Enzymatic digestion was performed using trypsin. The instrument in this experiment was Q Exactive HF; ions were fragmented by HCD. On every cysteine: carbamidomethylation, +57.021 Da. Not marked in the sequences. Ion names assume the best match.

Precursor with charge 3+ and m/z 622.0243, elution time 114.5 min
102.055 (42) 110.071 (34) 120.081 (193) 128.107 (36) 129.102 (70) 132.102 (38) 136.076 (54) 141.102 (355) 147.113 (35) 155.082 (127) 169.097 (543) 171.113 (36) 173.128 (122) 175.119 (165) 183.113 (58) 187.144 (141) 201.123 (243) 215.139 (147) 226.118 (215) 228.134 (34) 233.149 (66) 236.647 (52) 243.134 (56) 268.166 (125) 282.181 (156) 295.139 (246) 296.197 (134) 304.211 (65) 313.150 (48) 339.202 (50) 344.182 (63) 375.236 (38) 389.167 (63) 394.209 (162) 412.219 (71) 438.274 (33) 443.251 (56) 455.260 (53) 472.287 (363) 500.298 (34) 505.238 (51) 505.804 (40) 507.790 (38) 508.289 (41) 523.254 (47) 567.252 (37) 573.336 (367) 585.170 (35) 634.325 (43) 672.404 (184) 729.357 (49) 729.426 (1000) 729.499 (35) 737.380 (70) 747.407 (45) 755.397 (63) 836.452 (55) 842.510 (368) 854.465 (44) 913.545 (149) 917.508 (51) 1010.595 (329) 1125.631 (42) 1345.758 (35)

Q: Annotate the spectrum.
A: 175.119 (y_1 +R) | 375.236 (y_3 +TV) | 472.287 (y_4 +P) | 236.647 (y_4^2) | 573.336 (y_5 +T) | 672.404 (y_6 +V) | 729.426 (y_7 +G) | 842.510 (y_8 +L) | 913.545 (y_9 +A) | 1010.595 (y_10 +P) | 505.804 (y_10^2) | 201.123 (b_2 +VT) | 443.251 (b_4 +IE) | 755.397 (b_8) | 854.465 (b_9 +V) | 455.260 (y_4-17) | 228.134 (y_4-17^2) | 183.113 (b_2-18) | 296.197 (b_3-18) | 737.380 (b_8-18) | 836.452 (b_9-18) | 173.128 (a_2) | 141.102 (int PA-28) | 169.097 (int PA) | 171.113 (int LG) | 187.144 (int TI-28) | 215.139 (int TI) | 226.118 (int PAG) | 243.134 (int IE) | 268.166 (int VPA) | 282.181 (int PAL) | 313.150 (int PAGS) | 339.202 (int PALG) | 344.182 (int TIE) | 412.219 (int PAGSV) | 438.274 (int PALGV) | 102.055 (Imm-E)

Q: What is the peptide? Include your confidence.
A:
#1 VTIEPAGSVPALGVTPTVR (prob. 99%)

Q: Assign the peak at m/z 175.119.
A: m/z 175.119 is assigned as y_1, that is, the last residue (R), charge 1+.

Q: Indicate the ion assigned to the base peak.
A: m/z 729.426 is assigned as y_7, that is, the last 7 residues (GVTPTVR), charge 1+.

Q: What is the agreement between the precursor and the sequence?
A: The error is +2.4 ppm relative to the theoretical m/z of 622.0228.

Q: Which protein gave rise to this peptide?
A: Basement membrane-specific heparan sulfate proteoglycan core protein (HSPG2, P98160), residues 2422 to 2440.